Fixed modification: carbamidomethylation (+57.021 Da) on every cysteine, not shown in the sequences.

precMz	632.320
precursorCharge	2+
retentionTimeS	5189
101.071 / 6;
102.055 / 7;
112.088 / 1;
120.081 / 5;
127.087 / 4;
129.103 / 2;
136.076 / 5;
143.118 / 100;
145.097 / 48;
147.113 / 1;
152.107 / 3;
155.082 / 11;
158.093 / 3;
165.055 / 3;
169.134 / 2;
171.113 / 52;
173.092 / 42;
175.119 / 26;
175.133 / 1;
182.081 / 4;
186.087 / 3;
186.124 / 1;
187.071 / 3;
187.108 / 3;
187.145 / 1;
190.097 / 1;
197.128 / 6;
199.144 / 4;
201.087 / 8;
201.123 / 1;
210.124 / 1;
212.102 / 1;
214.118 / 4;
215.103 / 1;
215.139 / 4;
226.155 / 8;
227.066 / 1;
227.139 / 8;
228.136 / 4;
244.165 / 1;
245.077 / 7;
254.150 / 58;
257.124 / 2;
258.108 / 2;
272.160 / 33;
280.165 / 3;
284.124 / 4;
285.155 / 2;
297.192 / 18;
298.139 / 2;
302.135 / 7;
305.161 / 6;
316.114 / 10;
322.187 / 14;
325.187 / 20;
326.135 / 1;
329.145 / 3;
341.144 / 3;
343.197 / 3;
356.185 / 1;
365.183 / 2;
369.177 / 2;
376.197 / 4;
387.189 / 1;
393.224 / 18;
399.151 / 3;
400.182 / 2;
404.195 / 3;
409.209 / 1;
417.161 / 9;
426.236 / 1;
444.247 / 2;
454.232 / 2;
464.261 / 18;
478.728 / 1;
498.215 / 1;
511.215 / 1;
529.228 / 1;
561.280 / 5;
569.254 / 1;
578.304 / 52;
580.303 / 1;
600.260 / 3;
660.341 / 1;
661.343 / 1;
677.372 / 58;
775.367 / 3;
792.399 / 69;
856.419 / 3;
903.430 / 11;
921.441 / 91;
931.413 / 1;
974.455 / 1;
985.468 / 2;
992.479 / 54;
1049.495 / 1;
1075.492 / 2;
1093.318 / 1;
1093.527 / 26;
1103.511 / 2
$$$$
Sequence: GLTAEDVNAAFR
Assignment confidence: secure, 99%
Formula: C54H86N16O19
Cleavages seen: 10 of 11
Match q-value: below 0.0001
Order taken from the database: G1-L2
Peaks accounted for: 102.055 E immonium, 112.088 R-NH3 immonium, 120.081 F immonium, 143.118 a2, 145.097 internal TA-CO, 155.082 internal TA-H2O, 158.093 y1-NH3, 171.113 b2, 173.092 internal TA, 175.119 y1, 186.087 internal NA, 186.124 internal VN-CO, 187.108 internal DV-CO, 187.145 internal LT-CO, 197.128 internal LT-H2O, 201.087 internal AE, 214.118 internal VN, 215.103 internal DV, 215.139 internal LT, 227.066 internal ED-H2O, 244.165 a3, 245.077 internal ED, 254.150 b3-H2O, 257.124 internal NAA, 272.160 b3, 284.124 internal TAE-H2O, 285.155 internal VNA, 302.135 internal TAE, 305.161 y2-NH3, 316.114 internal AED, 322.187 y2, 325.187 b4-H2O, 329.145 internal DVN, 343.197 b4, 376.197 y3-NH3, 393.224 y3, 400.182 internal DVNA, 404.195 internal NAAF, 417.161 internal TAED, 454.232 b5-H2O, 464.261 y4, 561.280 y5-NH3, 569.254 b6-H2O, 578.304 y5, 660.341 y6-NH3, 677.372 y6, 775.367 y7-NH3, 792.399 y7, 903.430 y8-H2O, 921.441 y8, 992.479 y9, 1093.527 y10

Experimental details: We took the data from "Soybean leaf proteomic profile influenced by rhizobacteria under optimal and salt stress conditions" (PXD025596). The sample was obtained from Glycine max. Sample conditions: material: leaf; setting: growth chamber, vermiculite; time: 28 days after planting. Digestion of the proteins employed trypsin. Instrument = Q Exactive HF.